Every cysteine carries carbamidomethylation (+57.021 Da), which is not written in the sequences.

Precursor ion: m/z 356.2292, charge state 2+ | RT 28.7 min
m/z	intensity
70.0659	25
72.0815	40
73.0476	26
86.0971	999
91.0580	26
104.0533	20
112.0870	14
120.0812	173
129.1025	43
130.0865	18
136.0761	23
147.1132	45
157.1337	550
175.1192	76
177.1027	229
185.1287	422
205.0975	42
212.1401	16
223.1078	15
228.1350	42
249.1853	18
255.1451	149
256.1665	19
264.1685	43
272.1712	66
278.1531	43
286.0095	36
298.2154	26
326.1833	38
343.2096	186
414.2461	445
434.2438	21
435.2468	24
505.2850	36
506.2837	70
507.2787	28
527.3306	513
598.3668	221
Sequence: LALAAPR (35%); or IALAAPR (30%); or LAIAAPR (30%)
The I/L forms fit the peaks equally well.
Assignments under the best match: 175.1192 y_1+; 272.1712 y_2+; 343.2096 y_3+; 414.2461 y_4+; 527.3306 y_5+; 264.1685 y_5++; 598.3668 y_6+; 185.1287 b_2+; 298.2154 b_3+; 255.1451 y_2-NH3+; 326.1833 y_3-NH3+; 157.1337 a_2+; 256.1665 internal ALA; 70.0659 immonium P; 86.0971 immonium L/I; 112.0870 immonium R-NH3

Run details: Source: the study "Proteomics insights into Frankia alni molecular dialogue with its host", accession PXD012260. In terms of species, the sample is from Frankia alni ACN14a. Recorded for this sample: strain: ACN14a. Protease used: trypsin. The experiment used Q Exactive as its mass spectrometer.